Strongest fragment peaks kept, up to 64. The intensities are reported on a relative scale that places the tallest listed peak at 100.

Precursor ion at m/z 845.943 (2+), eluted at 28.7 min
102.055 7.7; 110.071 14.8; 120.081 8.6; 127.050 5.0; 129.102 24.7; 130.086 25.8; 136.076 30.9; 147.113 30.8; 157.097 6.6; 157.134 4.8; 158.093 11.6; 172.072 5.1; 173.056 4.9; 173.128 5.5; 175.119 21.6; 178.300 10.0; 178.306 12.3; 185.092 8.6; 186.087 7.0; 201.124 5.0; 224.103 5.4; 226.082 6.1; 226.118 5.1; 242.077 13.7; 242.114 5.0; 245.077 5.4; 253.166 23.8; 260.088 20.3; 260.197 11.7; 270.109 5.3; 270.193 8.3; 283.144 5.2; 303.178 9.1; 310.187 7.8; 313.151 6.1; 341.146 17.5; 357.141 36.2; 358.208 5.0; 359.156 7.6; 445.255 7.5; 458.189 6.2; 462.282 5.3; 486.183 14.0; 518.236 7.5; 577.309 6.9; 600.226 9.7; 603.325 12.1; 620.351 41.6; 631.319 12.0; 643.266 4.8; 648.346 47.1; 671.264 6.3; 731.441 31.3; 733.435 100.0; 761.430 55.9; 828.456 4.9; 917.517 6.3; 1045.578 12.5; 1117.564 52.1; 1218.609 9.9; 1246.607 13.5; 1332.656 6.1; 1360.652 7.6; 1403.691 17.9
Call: IRGYSAIPSGDENALK
Confidence: almost certain
Other contenders: -
Modifications: none | Intensity explained: 68% | Bonds covered: 9 of 15 | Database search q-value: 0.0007 | Source protein: Cathepsin L1-like (O3P69_019055, A0AAW0T869) | Measured neutral mass: 1689.871 Da | Order not shown by the fragments: I1-R2, G3-S5, P8-D11
Ion assignments: immonium E 102.055, y1-H2O+ 129.102, y1-NH3+ 130.086, immonium Y 136.076, y1+ 147.113, internal PSG-H2O 224.103, internal SGD-H2O 242.077, internal PSG 242.114, b2-NH3+ 253.166, internal SGD 260.088, y2+ 260.197, b2+ 270.193, b3-NH3+ 310.187, internal PSGD 357.141, internal PSGDE 486.183, b5+ 577.309, internal PSGDEN 600.226, a6+ 620.351, b6-NH3+ 631.319, b6+ 648.346, a7+ 733.435, b7+ 761.430, b11+ 1117.564, a12+ 1218.609, b12+ 1246.607, a13+ 1332.656, b13+ 1360.652, y14-H2O+ 1403.691

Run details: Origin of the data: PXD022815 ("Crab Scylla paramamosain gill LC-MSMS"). The sample under study is from Scylla paramamosain. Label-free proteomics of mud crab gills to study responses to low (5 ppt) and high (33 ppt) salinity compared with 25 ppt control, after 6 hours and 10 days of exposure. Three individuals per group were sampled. Proteins were proteolysed with trypsin. The instrument in this experiment was Orbitrap Fusion Lumos; ions were fragmented by HCD.